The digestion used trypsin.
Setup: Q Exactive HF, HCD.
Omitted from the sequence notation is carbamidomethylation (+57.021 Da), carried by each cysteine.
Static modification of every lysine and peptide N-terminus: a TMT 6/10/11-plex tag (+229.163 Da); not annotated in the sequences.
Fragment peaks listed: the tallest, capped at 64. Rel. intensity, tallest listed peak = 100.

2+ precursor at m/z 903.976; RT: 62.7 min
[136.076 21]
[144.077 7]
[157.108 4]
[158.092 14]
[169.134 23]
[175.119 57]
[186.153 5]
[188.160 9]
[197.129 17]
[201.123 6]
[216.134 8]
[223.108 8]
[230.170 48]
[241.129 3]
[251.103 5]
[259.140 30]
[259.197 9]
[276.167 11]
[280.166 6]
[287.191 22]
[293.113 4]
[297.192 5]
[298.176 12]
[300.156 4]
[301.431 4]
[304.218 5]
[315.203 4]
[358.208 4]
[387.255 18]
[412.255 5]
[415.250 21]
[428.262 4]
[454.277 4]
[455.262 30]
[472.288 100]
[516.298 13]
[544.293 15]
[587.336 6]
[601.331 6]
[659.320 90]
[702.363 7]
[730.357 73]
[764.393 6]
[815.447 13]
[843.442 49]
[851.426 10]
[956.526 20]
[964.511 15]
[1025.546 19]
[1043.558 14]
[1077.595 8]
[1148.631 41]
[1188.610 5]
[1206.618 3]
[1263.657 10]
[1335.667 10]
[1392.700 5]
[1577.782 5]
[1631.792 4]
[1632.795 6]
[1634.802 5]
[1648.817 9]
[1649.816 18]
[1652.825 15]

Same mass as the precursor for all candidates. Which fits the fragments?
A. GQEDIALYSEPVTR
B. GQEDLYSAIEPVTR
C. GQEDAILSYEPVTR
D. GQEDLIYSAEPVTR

C

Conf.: very strong
Peak assignments: 136.08 imm Y; 157.11 y1-H2O+; 158.09 y1-NH3+; 169.13 int PV-CO; 175.12 y1+; 197.13 int PV; 201.12 int LS; 223.11 int SY-CO; 230.17 whole tag; 251.10 int SY; 259.14 y2-NH3+; 259.20 a1+; 276.17 y2+; 280.17 int PVT-H2O; 287.19 b1+; 293.11 int YE; 298.18 int PVT; 300.16 int DAI; 358.21 y3-NH3+; 387.26 a2+; 415.25 b2+; 454.28 y4-H2O+; 455.26 y4-NH3+; 472.29 y4+; 516.30 a3+; 544.29 b3+; 601.33 y5+; 659.32 b4+; 702.36 a5+; 730.36 b5+; 764.39 y6+; 815.45 a6+; 843.44 b6+; 851.43 y7+; 956.53 b7+; 964.51 y8+; 1025.55 b8-H2O+; 1043.56 b8+; 1077.60 y9+; 1148.63 y10+; 1188.61 b9-H2O+; 1206.62 b9+; 1263.66 y11+; 1335.67 b10+; 1392.70 y12+